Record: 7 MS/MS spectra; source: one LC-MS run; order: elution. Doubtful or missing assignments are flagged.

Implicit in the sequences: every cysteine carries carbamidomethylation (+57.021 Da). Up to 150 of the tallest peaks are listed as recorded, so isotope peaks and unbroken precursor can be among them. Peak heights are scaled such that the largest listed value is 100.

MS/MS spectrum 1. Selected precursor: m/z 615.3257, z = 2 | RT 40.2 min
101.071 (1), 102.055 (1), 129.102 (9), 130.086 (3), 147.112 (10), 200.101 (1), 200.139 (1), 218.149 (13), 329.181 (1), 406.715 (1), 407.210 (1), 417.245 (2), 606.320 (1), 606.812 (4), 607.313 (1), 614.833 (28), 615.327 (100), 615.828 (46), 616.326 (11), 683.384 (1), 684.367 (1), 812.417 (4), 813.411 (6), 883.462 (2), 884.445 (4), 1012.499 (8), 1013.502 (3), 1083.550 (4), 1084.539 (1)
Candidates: {"RVEAQ[+0.9840]VEAQAK": "fairly high", "RVEAQVEAQ[+0.9840]AK": "very low"}
The doubt is over which residue is modified.
Calculated monoisotopic mass: 1228.6412 Da | Cleavages seen: 5 of 10 | Order taken from the database: R1-V6
Identified fragments (first sequence): [(147.11, "y1"), (218.15, "y2"), (417.25, "y4"), (684.37, "b6"), (813.41, "b7"), (407.21, "b7 2+"), (884.45, "b8"), (1012.50, "b9"), (1083.55, "b10"), (129.10, "y1-H2O"), (130.09, "y1-NH3"), (200.14, "y2-H2O"), (329.18, "y3-NH3"), (606.32, "p-H2O 2+"), (606.81, "p-NH3 2+"), (615.33, "p 2+"), (200.10, "int AQ"), (101.07, "immonium Q"), (102.06, "immonium E"), (607.31, "p-NH3 2+ 13C"), (615.83, "p 2+ 13C"), (616.33, "p 2+ 13C2"), (1013.50, "b9 13C")]

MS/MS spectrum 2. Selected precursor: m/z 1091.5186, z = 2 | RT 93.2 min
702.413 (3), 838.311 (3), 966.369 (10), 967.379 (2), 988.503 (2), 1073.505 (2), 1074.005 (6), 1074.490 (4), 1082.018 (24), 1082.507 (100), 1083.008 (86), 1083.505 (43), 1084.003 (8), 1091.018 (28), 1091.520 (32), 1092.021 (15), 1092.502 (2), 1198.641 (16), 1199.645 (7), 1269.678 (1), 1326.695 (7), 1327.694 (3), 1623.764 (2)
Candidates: {"QGKEDCHGAPLGNDEIALTR at M+1": "fairly high"}
Calculated monoisotopic mass: 2180.0280 Da | Cleavages seen: 5 of 19 | Order taken from the database: Q1-H7, P10-L11, G12-D14, E15-R20
Identified fragments: [(702.41, "y6"), (988.50, "y9"), (1198.64, "y11"), (1269.68, "y12"), (1326.70, "y13"), (838.31, "b7-NH3"), (966.37, "b9-NH3"), (1082.02, "p-H2O 2+"), (1082.51, "p-NH3 2+"), (1091.02, "p 2+"), (967.38, "b9-NH3 13C"), (1083.01, "p-NH3 2+ 13C"), (1083.51, "p-NH3 2+ 13C2"), (1084.00, "p-NH3 2+ 13C3"), (1091.52, "p 2+ 13C"), (1092.02, "p 2+ 13C2"), (1199.65, "y11 13C"), (1327.69, "y13 13C")]

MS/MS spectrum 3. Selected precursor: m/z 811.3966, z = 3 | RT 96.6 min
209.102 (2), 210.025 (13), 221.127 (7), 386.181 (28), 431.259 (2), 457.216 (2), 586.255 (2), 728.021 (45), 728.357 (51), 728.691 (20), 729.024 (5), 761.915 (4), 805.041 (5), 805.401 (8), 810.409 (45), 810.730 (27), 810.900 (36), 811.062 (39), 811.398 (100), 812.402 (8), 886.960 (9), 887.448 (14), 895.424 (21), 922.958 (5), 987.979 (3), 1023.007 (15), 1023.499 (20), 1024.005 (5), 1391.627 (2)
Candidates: {"TFHAEAGIVISASHNPHDDNGIK at M+2": "fairly high"}
Calculated monoisotopic mass: 2429.1724 Da | Cleavages seen: 8 of 22 | Order taken from the database: T1-F2, G7-I10, S11-N15, P16-D19, N20-K23
Identified fragments: [(431.26, "y4"), (895.42, "y8"), (1391.63, "y13"), (887.45, "y17 2+"), (922.96, "y18 2+"), (1023.01, "y20 2+"), (728.02, "y21 3+"), (386.18, "b3"), (457.22, "b4"), (586.26, "b5"), (221.13, "a2"), (805.04, "p-NH3 3+"), (810.73, "p 3+"), (209.10, "int HA"), (728.36, "y21 3+ 13C"), (728.69, "y21 3+ 13C2"), (729.02, "y21 3+ 13C3"), (811.06, "p 3+ 13C"), (811.40, "p 3+ 13C2")]

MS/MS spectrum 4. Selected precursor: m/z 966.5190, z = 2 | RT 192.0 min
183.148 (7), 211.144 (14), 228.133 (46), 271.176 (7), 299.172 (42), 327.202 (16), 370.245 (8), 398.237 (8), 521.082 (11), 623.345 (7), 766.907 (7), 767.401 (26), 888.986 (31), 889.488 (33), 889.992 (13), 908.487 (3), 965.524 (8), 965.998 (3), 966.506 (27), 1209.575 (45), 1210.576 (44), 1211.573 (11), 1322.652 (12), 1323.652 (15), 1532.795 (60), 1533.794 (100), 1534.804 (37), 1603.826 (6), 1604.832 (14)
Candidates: {"GAVVAPLIGEDAVDTYALR at M+2": "fairly high"}
Calculated monoisotopic mass: 1929.0207 Da | Cleavages seen: 7 of 18 | Order taken from the database: G1-V3, P6-L7, G9-D11, A12-D14, T15-R19
Identified fragments: [(623.35, "y5"), (908.49, "y8"), (1209.58, "y11"), (1322.65, "y12"), (1532.80, "y14"), (766.91, "y14 2+"), (1603.83, "y15"), (228.13, "b3"), (327.20, "b4"), (398.24, "b5"), (271.18, "y2-NH3"), (370.25, "a5"), (183.15, "int PL-CO"), (211.14, "int PL"), (1210.58, "y11 13C"), (1211.57, "y11 13C2"), (1323.65, "y12 13C"), (1533.79, "y14 13C"), (1534.80, "y14 13C2"), (1604.83, "y15 13C")]

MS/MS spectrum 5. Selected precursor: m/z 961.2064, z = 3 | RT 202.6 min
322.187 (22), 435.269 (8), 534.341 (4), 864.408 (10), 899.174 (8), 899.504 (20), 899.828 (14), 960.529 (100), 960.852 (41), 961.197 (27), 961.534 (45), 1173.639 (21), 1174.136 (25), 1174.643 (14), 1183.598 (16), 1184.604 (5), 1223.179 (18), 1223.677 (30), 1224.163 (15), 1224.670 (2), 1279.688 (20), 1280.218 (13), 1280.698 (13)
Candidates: {"LAHLVNAAQQLLEPERIEQIELVPR at M+2": "low"}
Identified fragments: [(1173.64, "y20 2+"), (1223.18, "y21 2+"), (899.17, "y23 3+"), (322.19, "b3"), (435.27, "b4"), (534.34, "b5"), (899.50, "y23 3+ 13C"), (1174.14, "y20 2+ 13C"), (1174.64, "y20 2+ 13C2"), (1223.68, "y21 2+ 13C")]

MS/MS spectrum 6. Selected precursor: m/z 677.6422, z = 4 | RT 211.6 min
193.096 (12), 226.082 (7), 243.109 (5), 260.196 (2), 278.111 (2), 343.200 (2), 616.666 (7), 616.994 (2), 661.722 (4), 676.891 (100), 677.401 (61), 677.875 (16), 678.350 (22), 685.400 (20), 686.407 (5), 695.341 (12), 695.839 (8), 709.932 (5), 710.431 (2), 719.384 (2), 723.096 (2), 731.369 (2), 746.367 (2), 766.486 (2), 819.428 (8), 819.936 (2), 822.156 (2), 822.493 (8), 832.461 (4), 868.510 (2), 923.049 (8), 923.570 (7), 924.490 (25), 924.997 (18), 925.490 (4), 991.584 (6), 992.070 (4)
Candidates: {"NQNALALHDVVIFYRVPAVVQVIK at M+1": "fairly high"}
Calculated monoisotopic mass: 2705.5381 Da | Cleavages seen: 6 of 23 | Order taken from the database: N1-Q2, N3-L7, D9-V11, F13-V22, I23-K24
Identified fragments: [(260.20, "y2"), (709.93, "y12 2+"), (766.49, "y13 2+"), (923.05, "y16 2+"), (991.58, "y17 2+"), (822.16, "y22 3+"), (243.11, "b2"), (226.08, "b2-NH3"), (710.43, "y12 2+ 13C"), (822.49, "y22 3+ 13C")]

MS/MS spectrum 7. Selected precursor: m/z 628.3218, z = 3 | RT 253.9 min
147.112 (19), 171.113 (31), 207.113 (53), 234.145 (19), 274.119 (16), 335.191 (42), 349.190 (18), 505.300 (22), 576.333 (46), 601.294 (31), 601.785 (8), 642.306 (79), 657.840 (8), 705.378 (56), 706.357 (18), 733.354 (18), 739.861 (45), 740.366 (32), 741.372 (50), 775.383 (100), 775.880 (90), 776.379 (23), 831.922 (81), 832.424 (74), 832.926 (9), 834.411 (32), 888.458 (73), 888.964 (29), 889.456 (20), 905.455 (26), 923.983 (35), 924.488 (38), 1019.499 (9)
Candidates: {"WTLFAMLNAEEAGITSK at M+1": "medium", "WTLFAMLNAEEAGLTSK at M+1": "very low"}
These differ only by I and L, which have the same mass.
Identified fragments (first sequence): [(147.11, "y1"), (234.15, "y2"), (335.19, "y3"), (505.30, "y5"), (576.33, "y6"), (705.38, "y7"), (834.41, "y8"), (905.46, "y9"), (1019.50, "y10"), (741.37, "y14 2+")]

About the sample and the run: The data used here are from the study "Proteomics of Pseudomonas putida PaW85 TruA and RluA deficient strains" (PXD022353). Origin (species): Pseudomonas putida KT2440. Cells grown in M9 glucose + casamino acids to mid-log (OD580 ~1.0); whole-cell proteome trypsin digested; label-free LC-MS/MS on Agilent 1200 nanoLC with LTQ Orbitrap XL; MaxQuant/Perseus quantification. The sample: strain: PaW85 (KT2440 isogenic); material: whole cells; genotype: rluA deletion; medium: M9 glucose + casamino acids; time: mid-log phase. For digestion, trypsin was used. Mass spectrometer: LTQ Orbitrap XL.